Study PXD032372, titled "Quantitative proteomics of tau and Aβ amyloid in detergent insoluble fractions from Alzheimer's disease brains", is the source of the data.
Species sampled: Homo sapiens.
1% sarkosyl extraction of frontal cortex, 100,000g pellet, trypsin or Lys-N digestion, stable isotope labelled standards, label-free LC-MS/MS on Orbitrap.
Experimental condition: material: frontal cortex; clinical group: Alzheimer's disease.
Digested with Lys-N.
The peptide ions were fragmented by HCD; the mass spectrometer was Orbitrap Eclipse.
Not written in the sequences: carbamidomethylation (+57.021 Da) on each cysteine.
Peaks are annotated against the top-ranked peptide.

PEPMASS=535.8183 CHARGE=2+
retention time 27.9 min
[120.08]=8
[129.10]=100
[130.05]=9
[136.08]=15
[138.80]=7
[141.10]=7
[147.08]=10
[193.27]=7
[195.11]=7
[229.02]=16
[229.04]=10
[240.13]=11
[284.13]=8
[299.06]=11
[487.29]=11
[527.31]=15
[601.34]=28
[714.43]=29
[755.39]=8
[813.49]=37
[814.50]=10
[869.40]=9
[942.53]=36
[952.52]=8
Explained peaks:
  147.08 y(1) +Q
  487.29 y(4) +ARI
  601.34 y(5) +N
  714.43 y(6) +L
  813.49 y(7) +V
  942.53 y(8) +E
  130.05 y(1)-NH3
  240.13 b(2)-H2O
  527.31 parent-NH3++
Best hit: KEVLNARIQ (very strong)
Calculated mass: 1069.6244 Da
Precursor error: -2.2 ppm
Bond coverage: 6 of 8
Protein's organism: Homo sapiens
Stretches of unproven order: A6-I8